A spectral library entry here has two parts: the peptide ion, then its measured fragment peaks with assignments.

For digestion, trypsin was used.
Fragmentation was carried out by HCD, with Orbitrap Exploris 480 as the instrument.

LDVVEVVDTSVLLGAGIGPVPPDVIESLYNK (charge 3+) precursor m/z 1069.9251
127.086	7	GP-CO internal
129.102	7	y1-H2O
155.082	13	GP internal
169.133	15	?
226.154	6	?
229.118	15	b2
254.149	5	GPV internal
261.155	8	y2
328.187	32	b3
399.260	5	a4
409.206	6	VPPD internal
424.212	6	?
427.255	13	b4
443.212	7	DVVE internal
457.228	6	DVIE internal
522.291	7	PPDVI internal
542.280	7	?
556.297	20	b5
624.332	7	y5
637.834	92	y11++
651.334	9	PPDVIE internal
655.366	23	b6
753.376	8	y6
754.432	12	b7
851.451	8	b8-H2O
866.463	6	y7
869.463	5	b8
965.528	6	y8
970.509	11	b9
1014.518	7	?
1021.519	6	?
1039.529	8	b10-H2O
1129.547	5	?
1138.599	18	b11-H2O
1177.610	13	y10
1257.640	7	y11-NH3
1269.692	9	b12
1274.661	100	y11
1470.784	33	y13
1527.805	39	y14
Probability correct: 0.90

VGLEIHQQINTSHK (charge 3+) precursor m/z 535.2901
129.102	29	a2
143.118	22	GL-CO internal
147.113	11	y1
157.097	21	b2
171.113	18	GL internal
173.129	73	?
201.123	15	?
228.980	13	?
243.135	9	LE internal
251.150	9	IH internal
284.171	17	y2
300.155	22	GLE internal
371.206	7	y3
471.749	10	?
546.781	41	y9++
550.297	9	?
586.291	21	y5
603.320	17	y10++
658.843	9	y11-H2O++
659.343	12	y11-H2O++ isotope
667.845	17	y11++
678.359	8	?
688.856	7	?
699.379	11	y6
716.392	9	?
724.389	11	y12++
724.886	12	y12++ isotope
743.899	9	y13-H2O++
744.383	12	y13-NH3++
752.898	63	y13++
806.419	8	?
810.413	7	y7-NH3
827.435	13	y7
845.439	10	?
871.318	100	?
938.467	14	y8-NH3
942.496	25	?
955.501	23	y8
970.387	7	?
1092.552	23	y9
Probability correct: 0.99

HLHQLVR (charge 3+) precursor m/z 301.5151
129.102	2	?
142.098	3	?
158.092	7	y1-NH3
161.943	3	?
166.062	3	?
172.614	2	?
175.119	35	y1
180.611	100	?
185.166	4	LV-CO internal
194.608	20	b3++
197.129	8	?
203.121	22	?
213.161	2	LV internal
222.911	3	?
223.156	15	a2
223.914	3	?
223.943	18	?
228.974	4	?
233.140	2	b2-H2O
244.641	4	?
249.163	14	?
251.150	24	b2
257.161	6	y2-NH3
258.637	11	b4++
274.188	32	y2
292.670	8	?
295.840	49	parent-NH3+++
309.179	19	?
318.184	3	y5-NH3++
326.697	9	y5++
370.198	39	b3-H2O
374.726	7	y6-NH3++
379.219	8	?
383.241	2	y6++
387.271	29	y3
388.210	8	b3
407.204	3	?
497.312	3	?
498.303	23	y4-NH3
515.332	19	y4
Probability correct: 0.99

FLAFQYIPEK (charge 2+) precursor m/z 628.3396
120.081	100	Imm-F
129.103	4	y1-H2O
130.087	3	y1-NH3
136.076	3	Imm-Y
147.113	11	y1
157.134	3	LA-CO internal
165.102	3	?
185.129	4	LA internal
191.118	7	AF-CO internal
199.108	5	PE-CO internal
219.112	7	AF internal
227.102	13	PE internal
228.962	4	?
228.992	7	?
233.165	76	a2
237.130	3	?
240.135	3	?
258.145	5	y2-H2O
261.159	42	b2
264.136	3	QY-CO internal
276.136	11	FQ internal
292.130	4	QY internal
332.197	12	b3
347.171	21	AFQ internal
355.198	5	y3-H2O
373.208	90	y3
405.213	3	QYI internal
439.196	12	FQY internal
482.241	4	?
486.290	9	y4
510.234	17	AFQY internal
557.286	3	?
595.318	5	?
623.321	5	?
649.350	8	y5
760.387	7	y6-NH3
777.412	8	y6
924.480	11	y7
995.518	19	y8
1108.593	3	y9
Probability correct: 0.99

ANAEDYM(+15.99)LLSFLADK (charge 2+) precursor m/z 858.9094
120.081	19	Imm-F
129.102	18	y1-H2O
130.086	11	y1-NH3
136.076	17	Imm-Y
141.066	20	?
147.113	22	y1
158.093	12	a2
169.061	24	b2-NH3
173.092	7	AE-CO internal
186.088	100	b2
201.087	14	AE internal
201.123	9	LS internal
212.103	12	?
240.098	8	b3-NH3
257.124	38	b3
262.140	26	y2
311.104	6	YM(+15.99) internal
316.114	14	AED internal
333.177	37	y3
341.145	13	?
348.193	8	LSF internal
369.139	8	b4-NH3
426.133	10	DYM(+15.99) internal
446.261	26	y4
539.215	6	DYM(+15.99)L internal
593.330	22	y5
680.362	58	y6
793.446	41	y7
794.426	12	?
906.531	38	y8
989.567	21	y9-CH4SO
1053.566	24	y9
1152.632	18	y10-CH4SO
1216.629	18	y10
1267.656	25	y11-CH4SO
1331.656	26	y11
1396.703	13	y12-CH4SO
1460.703	13	y12
1467.736	7	y13-CH4SO
1531.739	7	y13
Probability correct: 0.99

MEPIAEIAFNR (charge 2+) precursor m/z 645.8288
120.081	52	Imm-F
129.102	51	?
130.087	15	?
136.076	45	?
143.118	57	?
147.113	28	?
157.134	13	?
158.093	21	y1-NH3
171.113	21	?
173.129	13	?
175.119	100	y1
183.149	48	?
185.092	11	?
185.164	21	?
187.144	13	?
199.180	15	?
201.123	20	?
211.144	19	?
213.160	12	?
215.139	21	?
227.175	12	?
228.134	22	?
228.980	15	?
229.116	22	?
233.095	13	a2
261.090	10	b2
271.178	16	?
282.181	10	PIA internal
288.203	68	?
304.162	16	?
358.161	22	?
417.246	25	?
507.265	11	y4
620.358	11	y5
628.324	24	?
749.392	15	y6
820.429	55	y7
933.518	15	y8
1030.564	33	y9
1069.592	12	?
Probability correct: 0.99